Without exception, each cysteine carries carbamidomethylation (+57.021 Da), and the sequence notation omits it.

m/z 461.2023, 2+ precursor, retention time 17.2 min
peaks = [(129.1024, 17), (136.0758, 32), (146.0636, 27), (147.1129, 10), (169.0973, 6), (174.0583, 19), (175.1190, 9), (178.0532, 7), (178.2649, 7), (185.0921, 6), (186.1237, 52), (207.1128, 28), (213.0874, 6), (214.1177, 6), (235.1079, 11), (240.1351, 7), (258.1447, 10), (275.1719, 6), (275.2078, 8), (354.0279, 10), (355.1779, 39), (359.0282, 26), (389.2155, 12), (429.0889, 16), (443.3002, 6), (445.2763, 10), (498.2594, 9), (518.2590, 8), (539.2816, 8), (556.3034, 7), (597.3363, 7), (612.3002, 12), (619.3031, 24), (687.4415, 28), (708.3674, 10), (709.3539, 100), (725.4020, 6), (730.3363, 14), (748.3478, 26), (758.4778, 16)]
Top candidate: (+42.01)-METENQK, 99%
Mods: acetylation on the N-terminus | Bonds covered: 6 of 6 | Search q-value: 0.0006 | Species: Mus musculus | Observed mass: 920.390 Da | Order not shown by the fragments: none
Annotated peaks:
y1-H2O 129.1024
a1 146.0636
y1 147.1129
b1 174.0583
y2-NH3 258.1447
y2 275.1719
y3 389.2155
y4 518.2590
y5 619.3031
y6-H2O 730.3363
y6 748.3478

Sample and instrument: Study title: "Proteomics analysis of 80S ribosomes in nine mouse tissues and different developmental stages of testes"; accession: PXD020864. The sample is from Mus musculus. The sample: material: testis; time: adult; extract: 80S ribosome (monosome) proteins. Enzyme: trypsin. Mass spectrometer: Orbitrap Fusion Lumos. Fragmentation method: HCD.